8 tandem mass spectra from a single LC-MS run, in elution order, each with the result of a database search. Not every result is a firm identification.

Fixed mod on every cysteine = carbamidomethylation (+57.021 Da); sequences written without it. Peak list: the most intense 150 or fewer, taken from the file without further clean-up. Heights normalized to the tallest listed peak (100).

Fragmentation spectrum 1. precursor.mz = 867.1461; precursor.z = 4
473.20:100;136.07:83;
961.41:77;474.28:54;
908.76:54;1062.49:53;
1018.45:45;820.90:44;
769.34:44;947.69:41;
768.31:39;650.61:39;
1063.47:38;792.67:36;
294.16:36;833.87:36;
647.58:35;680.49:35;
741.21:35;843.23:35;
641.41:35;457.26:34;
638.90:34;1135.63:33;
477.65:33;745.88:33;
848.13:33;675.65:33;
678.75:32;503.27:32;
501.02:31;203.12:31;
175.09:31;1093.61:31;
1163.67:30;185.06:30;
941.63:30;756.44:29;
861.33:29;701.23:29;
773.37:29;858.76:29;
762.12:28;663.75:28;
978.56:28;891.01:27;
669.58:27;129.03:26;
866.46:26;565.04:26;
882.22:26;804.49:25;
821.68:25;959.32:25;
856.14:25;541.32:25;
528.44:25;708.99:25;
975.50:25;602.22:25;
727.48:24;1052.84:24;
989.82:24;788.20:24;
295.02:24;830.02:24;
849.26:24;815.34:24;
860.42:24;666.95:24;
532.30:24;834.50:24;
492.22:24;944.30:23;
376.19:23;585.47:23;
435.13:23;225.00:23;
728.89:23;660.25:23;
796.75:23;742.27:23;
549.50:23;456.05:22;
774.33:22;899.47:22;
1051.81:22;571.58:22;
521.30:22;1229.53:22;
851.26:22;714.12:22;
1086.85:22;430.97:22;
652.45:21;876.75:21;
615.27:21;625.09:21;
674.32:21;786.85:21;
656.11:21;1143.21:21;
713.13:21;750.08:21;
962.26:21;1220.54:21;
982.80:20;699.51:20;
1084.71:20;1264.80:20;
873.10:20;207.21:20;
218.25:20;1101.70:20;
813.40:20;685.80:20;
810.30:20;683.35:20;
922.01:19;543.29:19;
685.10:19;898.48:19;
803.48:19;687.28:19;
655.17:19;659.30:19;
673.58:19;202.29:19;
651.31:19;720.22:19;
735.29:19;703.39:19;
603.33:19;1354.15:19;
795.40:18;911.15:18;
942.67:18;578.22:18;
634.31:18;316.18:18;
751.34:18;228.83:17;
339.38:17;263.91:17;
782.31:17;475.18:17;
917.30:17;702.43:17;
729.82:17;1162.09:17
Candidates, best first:
1. SHS[+79.9663]HSAATRPTLNNINNTGM[+15.9949]TTTTSNGEPNSR at M+1, 0.50
2. S[+79.9663]HSHSAATRPTLNNINNTGM[+15.9949]TTTTSNGEPNSR at M+1, 0.35
3. SHSHS[+79.9663]AATRPTLNNINNTGM[+15.9949]TTTTSNGEPNSR at M+1, 0.05
Positional isomers that this scan does not fully resolve.
Protein's organism: Saccharomyces cerevisiae
Fragment ions, assuming the first: 175.09 y1, 225.00 b2, 294.16 b3-H3PO4, 376.19 y3, 473.20 y4, 602.22 y5, 659.30 y6, 660.25 b7-H3PO4, 687.28 b6, 768.31 b21^3, 773.37 y7, 860.42 y8, 899.47 y17^2 or b17-H3PO4^2, 961.41 y9, 962.26 y9+i, 978.56 b19-H3PO4^2, 1062.49 y10, 1063.47 y10+i, 1163.67 y11, 1354.15 y25^2

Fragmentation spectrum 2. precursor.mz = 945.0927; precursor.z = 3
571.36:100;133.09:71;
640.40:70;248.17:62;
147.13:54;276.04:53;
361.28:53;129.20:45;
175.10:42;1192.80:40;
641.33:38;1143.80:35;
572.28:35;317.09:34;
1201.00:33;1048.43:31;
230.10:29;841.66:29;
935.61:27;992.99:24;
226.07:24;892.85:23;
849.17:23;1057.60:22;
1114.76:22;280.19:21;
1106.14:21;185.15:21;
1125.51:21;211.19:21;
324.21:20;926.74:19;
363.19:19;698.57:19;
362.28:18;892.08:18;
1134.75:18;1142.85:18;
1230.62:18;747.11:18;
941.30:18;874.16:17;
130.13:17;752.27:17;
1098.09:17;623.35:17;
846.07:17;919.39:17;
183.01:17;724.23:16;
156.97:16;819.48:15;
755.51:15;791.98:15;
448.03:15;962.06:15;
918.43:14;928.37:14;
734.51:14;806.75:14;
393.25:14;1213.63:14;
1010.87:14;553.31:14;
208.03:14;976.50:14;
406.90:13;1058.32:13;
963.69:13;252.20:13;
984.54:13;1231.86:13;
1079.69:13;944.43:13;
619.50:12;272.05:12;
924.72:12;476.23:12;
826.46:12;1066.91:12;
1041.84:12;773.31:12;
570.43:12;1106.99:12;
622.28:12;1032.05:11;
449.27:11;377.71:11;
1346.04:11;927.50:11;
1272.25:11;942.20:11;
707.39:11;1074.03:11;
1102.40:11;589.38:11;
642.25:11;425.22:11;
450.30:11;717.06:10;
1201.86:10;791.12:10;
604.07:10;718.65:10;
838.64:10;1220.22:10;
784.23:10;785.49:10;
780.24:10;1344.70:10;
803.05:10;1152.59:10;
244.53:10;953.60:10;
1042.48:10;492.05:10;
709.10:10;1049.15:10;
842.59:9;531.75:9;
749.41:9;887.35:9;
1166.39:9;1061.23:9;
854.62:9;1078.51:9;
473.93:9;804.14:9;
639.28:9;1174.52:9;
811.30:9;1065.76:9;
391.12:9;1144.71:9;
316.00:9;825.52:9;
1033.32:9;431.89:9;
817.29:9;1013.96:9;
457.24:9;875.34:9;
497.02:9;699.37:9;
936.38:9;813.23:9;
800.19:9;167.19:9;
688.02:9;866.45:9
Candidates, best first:
1. SSCDGDENSTTGERLENNKS[+79.9663]PILTK at M+1, 0.95
Protein's organism: Saccharomyces cerevisiae
Fragment ions: 129.20 y1-H2O, 147.13 y1, 175.10 b2, 248.17 y2, 317.09 b3-H2O, 361.28 y3, 362.28 y3+i, 571.36 y5, 572.28 y5+i, 622.28 b6, 640.40 y6-H3PO4, 641.33 y6-H3PO4+i, 747.11 y12^2, 866.45 y7, 1048.43 b19^2, 1106.14 y19^2

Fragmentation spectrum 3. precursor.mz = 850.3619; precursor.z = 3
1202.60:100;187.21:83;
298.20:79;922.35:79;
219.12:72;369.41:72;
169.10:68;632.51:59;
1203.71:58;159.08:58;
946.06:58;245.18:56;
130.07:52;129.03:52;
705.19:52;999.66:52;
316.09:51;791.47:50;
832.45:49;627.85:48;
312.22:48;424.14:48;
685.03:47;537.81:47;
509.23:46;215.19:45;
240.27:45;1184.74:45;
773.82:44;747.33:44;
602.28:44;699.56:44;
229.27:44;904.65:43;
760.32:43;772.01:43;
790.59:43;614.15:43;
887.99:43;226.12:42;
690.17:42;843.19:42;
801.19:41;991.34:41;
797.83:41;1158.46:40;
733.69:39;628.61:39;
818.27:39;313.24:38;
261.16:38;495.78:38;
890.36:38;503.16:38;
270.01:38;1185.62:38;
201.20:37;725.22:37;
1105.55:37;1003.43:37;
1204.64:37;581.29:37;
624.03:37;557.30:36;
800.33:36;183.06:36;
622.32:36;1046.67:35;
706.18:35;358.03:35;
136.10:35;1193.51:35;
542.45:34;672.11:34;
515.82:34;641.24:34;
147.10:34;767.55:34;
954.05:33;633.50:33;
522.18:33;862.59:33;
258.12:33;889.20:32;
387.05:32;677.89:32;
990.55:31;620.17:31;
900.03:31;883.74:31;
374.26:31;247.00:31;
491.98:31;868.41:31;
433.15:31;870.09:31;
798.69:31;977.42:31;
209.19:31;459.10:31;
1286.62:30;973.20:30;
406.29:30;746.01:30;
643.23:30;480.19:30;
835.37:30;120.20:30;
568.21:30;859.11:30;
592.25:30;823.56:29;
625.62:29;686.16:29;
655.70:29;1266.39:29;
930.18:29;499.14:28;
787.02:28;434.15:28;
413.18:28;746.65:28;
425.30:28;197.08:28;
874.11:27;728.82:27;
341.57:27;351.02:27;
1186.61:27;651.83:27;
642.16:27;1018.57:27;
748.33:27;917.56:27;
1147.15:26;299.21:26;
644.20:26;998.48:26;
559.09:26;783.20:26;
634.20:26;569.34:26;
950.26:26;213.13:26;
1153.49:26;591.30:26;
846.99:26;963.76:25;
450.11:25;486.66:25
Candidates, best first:
1. EGEVEPVDM[+15.9949]YT[+79.9663]PDTAADEEARK at M+1, 0.85
2. EGEVEPVDM[+15.9949]Y[+79.9663]TPDTAADEEARK at M+1, 0.15
Positional isomers that this scan does not fully resolve.
Protein's organism: Saccharomyces cerevisiae
Fragment ions, assuming the first: 136.10 imm. Y, 147.10 y1, 159.08 a2, 187.21 b2, 316.09 b3, 374.26 y3, 632.51 y5, 641.24 b6, 747.33 y6, 748.33 y6+i, 773.82 y13^2, 990.55 y9, 1018.57 y18-H3PO4^2, 1105.55 y10, 1202.60 y11, 1203.71 y11+i

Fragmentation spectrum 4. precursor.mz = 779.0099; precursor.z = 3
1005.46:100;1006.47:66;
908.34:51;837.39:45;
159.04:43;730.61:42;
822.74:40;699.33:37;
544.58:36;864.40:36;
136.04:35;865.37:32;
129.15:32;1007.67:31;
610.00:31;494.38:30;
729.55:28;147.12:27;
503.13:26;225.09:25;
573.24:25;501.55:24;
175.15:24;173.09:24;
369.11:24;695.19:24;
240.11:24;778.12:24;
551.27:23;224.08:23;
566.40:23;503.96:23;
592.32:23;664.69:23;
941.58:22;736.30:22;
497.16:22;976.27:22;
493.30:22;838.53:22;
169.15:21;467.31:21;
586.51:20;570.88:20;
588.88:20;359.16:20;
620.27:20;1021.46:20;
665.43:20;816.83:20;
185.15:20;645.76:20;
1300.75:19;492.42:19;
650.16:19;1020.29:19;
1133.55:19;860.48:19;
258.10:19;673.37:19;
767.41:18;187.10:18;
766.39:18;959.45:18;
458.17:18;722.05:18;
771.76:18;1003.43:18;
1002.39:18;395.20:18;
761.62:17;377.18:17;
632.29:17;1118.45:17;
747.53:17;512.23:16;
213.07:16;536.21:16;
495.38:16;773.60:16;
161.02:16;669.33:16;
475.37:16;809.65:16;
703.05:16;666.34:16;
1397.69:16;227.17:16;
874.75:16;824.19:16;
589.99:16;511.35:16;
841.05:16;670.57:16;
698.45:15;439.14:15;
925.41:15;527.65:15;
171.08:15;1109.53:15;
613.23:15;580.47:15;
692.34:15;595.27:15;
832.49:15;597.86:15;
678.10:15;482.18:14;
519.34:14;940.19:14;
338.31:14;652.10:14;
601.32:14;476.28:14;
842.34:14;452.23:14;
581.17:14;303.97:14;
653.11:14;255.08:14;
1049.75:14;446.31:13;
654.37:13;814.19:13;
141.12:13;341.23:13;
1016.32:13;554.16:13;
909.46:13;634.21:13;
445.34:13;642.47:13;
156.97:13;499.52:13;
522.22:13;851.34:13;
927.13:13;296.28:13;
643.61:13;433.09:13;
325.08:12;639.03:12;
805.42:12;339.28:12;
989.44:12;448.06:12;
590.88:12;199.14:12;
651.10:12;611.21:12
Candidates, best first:
1. SHANTVGS[+79.9663]QSS[+79.9663]IPAATNGVGYR at M+1, 0.25
2. SHANTVGS[+79.9663]QS[+79.9663]SIPAATNGVGYR at M+1, 0.20
3. SHANT[+79.9663]VGSQSS[+79.9663]IPAATNGVGYR at M+1, 0.15
4. SHANT[+79.9663]VGSQS[+79.9663]SIPAATNGVGYR at M+1, 0.15
Positional isomers that this scan does not fully resolve.
Fragment ions, assuming the first: 136.04 imm. Y, 175.15 y1, 225.09 b2, 338.31 y2, 395.20 y3, 494.38 y4, 551.27 y5, 665.43 y6 or b12^2, 736.30 b8-H3PO4 or b15-H3PO4^2, 766.39 y7, 837.39 y8, 838.53 y8+i, 864.40 b9-H3PO4, 908.34 y9, 909.46 y9+i, 1005.46 y10, 1006.47 y10+i, 1118.45 y11 or b11-H3PO4

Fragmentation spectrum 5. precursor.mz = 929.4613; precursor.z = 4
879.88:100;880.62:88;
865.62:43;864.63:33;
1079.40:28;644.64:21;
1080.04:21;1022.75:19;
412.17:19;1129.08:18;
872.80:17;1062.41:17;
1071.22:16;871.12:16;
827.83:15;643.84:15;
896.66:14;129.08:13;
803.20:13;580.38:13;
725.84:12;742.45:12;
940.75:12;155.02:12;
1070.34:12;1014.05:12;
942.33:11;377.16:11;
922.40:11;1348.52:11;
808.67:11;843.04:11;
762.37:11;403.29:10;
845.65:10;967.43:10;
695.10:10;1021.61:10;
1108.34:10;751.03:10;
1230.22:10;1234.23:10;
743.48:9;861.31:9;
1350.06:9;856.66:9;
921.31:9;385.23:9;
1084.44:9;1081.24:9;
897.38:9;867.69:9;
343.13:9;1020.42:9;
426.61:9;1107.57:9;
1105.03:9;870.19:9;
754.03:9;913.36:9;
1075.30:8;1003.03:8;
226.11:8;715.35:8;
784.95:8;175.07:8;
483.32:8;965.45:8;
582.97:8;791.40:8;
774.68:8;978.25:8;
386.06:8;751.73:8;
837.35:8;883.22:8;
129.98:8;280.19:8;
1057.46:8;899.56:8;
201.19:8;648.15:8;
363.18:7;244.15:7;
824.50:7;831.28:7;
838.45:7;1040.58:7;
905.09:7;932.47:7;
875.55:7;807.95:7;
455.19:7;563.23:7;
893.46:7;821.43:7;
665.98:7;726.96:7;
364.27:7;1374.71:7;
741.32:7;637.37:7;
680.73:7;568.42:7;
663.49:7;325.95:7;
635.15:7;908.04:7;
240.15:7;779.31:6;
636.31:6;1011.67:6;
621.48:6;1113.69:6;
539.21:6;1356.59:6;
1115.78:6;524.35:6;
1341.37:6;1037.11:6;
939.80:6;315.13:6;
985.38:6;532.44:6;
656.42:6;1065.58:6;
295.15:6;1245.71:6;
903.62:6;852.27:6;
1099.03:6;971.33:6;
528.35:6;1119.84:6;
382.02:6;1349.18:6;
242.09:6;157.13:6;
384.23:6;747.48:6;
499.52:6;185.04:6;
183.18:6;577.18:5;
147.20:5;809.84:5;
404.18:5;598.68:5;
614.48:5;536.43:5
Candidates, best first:
1. SINDFFS[+79.9663]KPNNNVNSNIN[+0.9840]NTLPNRKPNPPPNR, 0.25
2. SINDFFS[+79.9663]KPNNNVNSNINNTLPNRKPNPPPNR at M+1, 0.15
3. SINDFFS[+79.9663]KPNNNVNSNINN[+0.9840]TLPNRKPNPPPNR, 0.10
4. S[+79.9663]INDFFSKPNNNVNSNINNTLPNRKPNPPPNR at M+1, 0.10
Fragment ions, assuming the first: 175.07 y1, 201.19 b2, 315.13 b3, 412.17 b4-H2O, 483.32 y4, 577.18 b5, 580.38 y5, 751.03 y13^2, 791.40 y7, 865.62 y15^2, 879.88 b15^2, 922.40 y16^2, 942.33 y25^3, 1022.75 y18^2, 1080.04 y19^2, 1108.34 b19^2, 1129.08 y20^2

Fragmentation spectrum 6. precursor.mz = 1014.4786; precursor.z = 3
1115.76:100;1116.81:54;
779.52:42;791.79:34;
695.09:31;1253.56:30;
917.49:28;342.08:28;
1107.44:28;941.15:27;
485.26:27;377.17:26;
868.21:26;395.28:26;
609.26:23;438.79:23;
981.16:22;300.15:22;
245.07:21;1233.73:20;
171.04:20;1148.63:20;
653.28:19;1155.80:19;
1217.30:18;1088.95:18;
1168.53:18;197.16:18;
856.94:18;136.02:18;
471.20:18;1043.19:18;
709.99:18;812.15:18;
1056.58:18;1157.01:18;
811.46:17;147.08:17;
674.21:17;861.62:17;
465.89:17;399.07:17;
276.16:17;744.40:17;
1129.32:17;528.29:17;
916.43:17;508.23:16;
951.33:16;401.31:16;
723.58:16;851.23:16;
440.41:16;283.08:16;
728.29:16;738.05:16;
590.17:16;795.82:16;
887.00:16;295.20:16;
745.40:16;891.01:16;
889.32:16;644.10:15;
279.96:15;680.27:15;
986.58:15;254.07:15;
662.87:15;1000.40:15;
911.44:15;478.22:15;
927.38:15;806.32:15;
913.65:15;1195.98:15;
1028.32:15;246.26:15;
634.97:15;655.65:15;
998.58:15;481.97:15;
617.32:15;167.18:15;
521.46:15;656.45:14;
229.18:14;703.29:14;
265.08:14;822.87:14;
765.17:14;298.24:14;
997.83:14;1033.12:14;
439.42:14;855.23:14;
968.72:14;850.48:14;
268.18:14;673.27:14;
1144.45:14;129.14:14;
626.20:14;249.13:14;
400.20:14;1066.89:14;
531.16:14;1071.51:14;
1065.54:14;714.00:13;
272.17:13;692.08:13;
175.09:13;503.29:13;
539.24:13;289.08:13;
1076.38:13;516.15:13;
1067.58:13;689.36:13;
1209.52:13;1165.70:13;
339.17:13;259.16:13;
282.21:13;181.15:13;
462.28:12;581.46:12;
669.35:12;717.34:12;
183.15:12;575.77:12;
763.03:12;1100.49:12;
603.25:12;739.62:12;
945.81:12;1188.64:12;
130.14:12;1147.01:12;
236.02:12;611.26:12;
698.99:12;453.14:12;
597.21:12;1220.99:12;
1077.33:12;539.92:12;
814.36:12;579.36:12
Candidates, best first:
1. SSS[+79.9663]PSPSTPPVTTLPSLASSYHSNTQSSR at M+1, 0.10
2. SSSPS[+79.9663]PSTPPVTTLPSLASSYHSNTQSSR at M+1, 0.05
3. S[+79.9663]SSPSPSTPPVTTLPSLASSYHSNTQSSR at M+1, 0.05
Positional isomers that this scan does not fully resolve.
Fragment ions, assuming the first: 136.02 imm. Y, 147.08 a2, 175.09 y1 or b2, 342.08 b3, 763.03 y14^2, 779.52 y7, 811.46 y15^2 or b8, 868.21 y16^2 or y25^3, 916.43 y8, 1115.76 y21^2, 1253.56 y11

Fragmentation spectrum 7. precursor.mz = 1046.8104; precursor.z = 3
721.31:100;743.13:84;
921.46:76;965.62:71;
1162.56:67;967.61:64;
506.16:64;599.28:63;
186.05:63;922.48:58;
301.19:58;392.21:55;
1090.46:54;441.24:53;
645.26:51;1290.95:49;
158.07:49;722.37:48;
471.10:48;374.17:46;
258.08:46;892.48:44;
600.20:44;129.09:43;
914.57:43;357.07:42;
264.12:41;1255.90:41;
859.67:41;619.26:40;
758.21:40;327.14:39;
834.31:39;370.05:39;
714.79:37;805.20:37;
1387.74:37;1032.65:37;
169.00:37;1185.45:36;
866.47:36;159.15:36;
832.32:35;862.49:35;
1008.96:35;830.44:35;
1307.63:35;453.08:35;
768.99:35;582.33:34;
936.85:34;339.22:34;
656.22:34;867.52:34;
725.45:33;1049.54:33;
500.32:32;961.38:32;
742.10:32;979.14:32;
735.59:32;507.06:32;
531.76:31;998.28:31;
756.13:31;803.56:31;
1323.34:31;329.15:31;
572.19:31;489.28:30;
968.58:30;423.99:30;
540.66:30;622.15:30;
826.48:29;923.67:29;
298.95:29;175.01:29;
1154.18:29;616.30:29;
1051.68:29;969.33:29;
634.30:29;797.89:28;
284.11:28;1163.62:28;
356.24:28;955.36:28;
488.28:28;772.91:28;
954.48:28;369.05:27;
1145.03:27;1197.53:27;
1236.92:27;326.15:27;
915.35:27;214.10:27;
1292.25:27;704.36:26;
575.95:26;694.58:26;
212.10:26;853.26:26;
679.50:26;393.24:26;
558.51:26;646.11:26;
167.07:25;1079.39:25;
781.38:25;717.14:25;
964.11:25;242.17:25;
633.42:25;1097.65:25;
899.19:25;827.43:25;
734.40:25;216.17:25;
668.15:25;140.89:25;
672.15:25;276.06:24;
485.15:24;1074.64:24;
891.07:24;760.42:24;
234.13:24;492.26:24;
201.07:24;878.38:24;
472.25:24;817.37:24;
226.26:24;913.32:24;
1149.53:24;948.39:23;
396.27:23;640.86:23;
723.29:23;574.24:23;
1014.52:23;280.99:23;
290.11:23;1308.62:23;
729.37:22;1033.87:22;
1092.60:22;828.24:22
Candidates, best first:
1. NADSAPCVNQLNSDS[+79.9663]PPQLQSLSQNGTSK at M+1, 0.55
2. NADS[+79.9663]APCVNQLNSDSPPQLQSLSQNGTSK at M+1, 0.35
3. NADSAPCVNQLNS[+79.9663]DSPPQLQSLSQNGTSK at M+1, 0.05
Positional isomers that this scan does not fully resolve.
Protein's organism: Saccharomyces cerevisiae
Fragment ions, assuming the first: 129.09 y1-H2O, 158.07 a2, 186.05 b2, 234.13 y2, 284.11 b3-NH3, 301.19 b3, 392.21 y4, 488.28 y5-H2O, 506.16 y5, 616.30 y6-H2O, 634.30 y6, 694.58 y13^2, 721.31 y7, 722.37 y7+i, 743.13 y14^2, 817.37 y8-NH3 or y15-H2O^2, 826.48 y15^2, 834.31 y8, 921.46 y9, 1049.54 y10, 1162.56 y11, 1163.62 y11+i, 1387.74 y13

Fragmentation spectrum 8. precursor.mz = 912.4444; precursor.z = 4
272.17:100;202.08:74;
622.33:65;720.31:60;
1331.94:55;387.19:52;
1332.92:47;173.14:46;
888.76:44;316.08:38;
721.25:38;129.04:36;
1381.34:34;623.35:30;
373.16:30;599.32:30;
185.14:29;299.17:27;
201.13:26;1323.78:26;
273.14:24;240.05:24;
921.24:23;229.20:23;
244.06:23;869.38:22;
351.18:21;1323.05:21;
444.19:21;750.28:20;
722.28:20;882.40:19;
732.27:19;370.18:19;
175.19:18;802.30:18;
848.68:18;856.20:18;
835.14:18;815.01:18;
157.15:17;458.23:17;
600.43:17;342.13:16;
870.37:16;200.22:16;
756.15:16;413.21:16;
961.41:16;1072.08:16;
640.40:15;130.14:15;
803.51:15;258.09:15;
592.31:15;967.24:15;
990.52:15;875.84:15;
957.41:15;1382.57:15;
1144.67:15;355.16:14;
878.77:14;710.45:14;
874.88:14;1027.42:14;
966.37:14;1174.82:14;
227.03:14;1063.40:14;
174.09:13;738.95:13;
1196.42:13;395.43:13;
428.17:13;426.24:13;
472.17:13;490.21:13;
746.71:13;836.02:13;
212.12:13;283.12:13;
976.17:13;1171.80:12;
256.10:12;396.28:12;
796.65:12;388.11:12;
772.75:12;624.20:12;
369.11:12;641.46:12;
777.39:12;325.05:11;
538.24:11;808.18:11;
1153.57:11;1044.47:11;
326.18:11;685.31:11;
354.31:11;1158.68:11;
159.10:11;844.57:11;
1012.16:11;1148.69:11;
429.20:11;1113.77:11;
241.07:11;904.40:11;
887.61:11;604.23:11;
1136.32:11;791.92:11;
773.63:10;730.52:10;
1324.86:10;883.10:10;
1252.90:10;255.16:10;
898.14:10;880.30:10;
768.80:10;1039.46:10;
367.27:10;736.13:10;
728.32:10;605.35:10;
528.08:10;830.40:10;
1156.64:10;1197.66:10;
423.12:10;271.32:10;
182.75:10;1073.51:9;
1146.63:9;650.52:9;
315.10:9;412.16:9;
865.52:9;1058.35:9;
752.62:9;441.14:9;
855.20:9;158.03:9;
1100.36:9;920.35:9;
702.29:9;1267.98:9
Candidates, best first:
1. NSNAASNNIPSAYAELHTEGNSIESLIKPPSS[+79.9663]PR at M+1, 0.80
2. NSNAASNNIPSAYAELHTEGNSIESLIKPPS[+79.9663]SPR at M+1, 0.15
Positional isomers that this scan does not fully resolve.
Protein's organism: Saccharomyces cerevisiae
Fragment ions, assuming the first: 157.15 y1-H2O, 175.19 y1, 202.08 b2, 255.16 y2-NH3, 272.17 y2, 316.08 b3, 369.11 b4-H2O, 370.18 b4-NH3, 387.19 b4, 388.11 b4+i, 441.14 b5-NH3, 458.23 b5, 622.33 y6-H3PO4, 702.29 y6-H2O or y12^2, 720.31 y6, 888.76 y24^3, 961.41 y8, 1136.32 y20^2, 1171.80 y21^2, 1331.94 y24^2 or y25-H3PO4^2

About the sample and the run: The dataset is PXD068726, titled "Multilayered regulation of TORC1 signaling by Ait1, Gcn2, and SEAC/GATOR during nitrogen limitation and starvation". Source species: Saccharomyces cerevisiae. The protease here was trypsin. The measurements were made on Orbitrap Fusion Lumos. Fragment m/z values are accurate only to about 0.5.